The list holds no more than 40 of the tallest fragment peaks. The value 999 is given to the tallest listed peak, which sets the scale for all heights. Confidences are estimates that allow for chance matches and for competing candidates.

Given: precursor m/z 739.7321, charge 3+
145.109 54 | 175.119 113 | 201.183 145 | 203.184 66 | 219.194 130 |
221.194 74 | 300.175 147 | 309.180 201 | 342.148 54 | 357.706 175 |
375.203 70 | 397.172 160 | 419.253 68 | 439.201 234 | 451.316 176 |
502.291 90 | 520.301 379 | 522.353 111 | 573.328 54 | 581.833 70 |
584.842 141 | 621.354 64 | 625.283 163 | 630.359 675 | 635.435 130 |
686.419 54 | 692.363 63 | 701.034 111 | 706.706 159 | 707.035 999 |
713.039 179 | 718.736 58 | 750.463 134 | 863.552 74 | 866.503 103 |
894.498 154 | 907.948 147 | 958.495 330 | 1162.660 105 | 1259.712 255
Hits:
1) (itraq8)-NTPPPM(ox)PPSDLDLAK(itraq8)	0.70
2) (itraq8)-NTPPP(ox)MPPSDLDLAK(itraq8)	0.20
Precursor neutral mass: 2216.174 Da
Annotation (top candidate): y1 451.316; y2 522.353; y3 635.435; y4 750.463; y5 863.552; y8 1162.660; y8++ 581.833; y9 1259.712; y9++ 630.359; b1 419.253; b2 520.301; b6 958.495; y9-H2O++ 621.354; b2-H2O 502.291; b6-CH4SO 894.498; int PPM(ox) 342.148; int PPSD 397.172; int PPPM(ox) 439.201; int PPSDLD 625.283

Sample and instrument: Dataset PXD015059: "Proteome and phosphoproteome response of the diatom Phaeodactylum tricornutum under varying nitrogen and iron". The sample material stems from Phaeodactylum tricornutum. Sample details: material: cells; fraction: fraction 2. Mass spectrometer used: LTQ Orbitrap Velos.